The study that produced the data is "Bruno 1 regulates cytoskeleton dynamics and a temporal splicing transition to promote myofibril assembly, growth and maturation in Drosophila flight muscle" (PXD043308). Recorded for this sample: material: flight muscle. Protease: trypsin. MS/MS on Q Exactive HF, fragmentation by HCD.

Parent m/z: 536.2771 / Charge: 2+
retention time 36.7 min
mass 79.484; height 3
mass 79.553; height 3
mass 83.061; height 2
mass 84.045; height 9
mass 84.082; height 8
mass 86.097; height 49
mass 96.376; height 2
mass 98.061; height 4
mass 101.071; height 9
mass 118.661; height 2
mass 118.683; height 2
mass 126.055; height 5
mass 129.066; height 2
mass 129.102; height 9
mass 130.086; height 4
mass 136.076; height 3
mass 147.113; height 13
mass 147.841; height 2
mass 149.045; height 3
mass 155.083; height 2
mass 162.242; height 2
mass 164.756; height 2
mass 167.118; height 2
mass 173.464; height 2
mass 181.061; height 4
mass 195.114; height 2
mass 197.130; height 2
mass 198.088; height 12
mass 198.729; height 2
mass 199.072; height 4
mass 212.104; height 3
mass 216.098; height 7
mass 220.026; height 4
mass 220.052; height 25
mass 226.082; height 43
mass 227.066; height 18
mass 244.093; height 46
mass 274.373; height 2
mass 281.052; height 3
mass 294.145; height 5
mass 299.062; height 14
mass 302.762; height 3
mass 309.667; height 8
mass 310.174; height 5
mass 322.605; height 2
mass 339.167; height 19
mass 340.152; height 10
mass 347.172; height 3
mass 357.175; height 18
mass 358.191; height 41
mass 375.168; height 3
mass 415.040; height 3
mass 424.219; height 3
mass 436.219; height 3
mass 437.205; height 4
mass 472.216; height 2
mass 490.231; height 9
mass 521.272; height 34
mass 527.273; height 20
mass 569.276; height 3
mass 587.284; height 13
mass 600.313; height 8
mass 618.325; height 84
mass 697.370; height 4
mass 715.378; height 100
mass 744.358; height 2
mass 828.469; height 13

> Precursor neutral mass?
1070.540 Da, obtained as 2 × (m/z − 1.00728).

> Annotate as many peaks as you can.
y1 +K 147.11
y2 +Y 310.17
y4 +GG 424.22
y5 +P 521.27
y6 +P 618.33
y6++ 309.67
y7 +P 715.38
y7++ 358.19
y8 +L 828.47
b2 +QD 244.09
b3 +L 357.18
y1-H2O 129.10
y1-NH3 130.09
b2-H2O 226.08
b2-NH3 227.07
b3-H2O 339.17
b3-NH3 340.15
b4-H2O 436.22
b4-NH3 437.21
a1 101.07
a2 216.10
parent-H2O++ 527.27
int. PG 155.08
int. PP-CO 167.12
int. PP 195.11
int. PGG 212.10
int. PGGY 375.17
int. PPGGY 472.22
int. PPPGGY 569.28
imm. Q-NH3 84.05
imm. K-NH3 84.08
imm. L/I 86.10
imm. Y 136.08

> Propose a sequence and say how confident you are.
1. QDLPPPGGYK [high]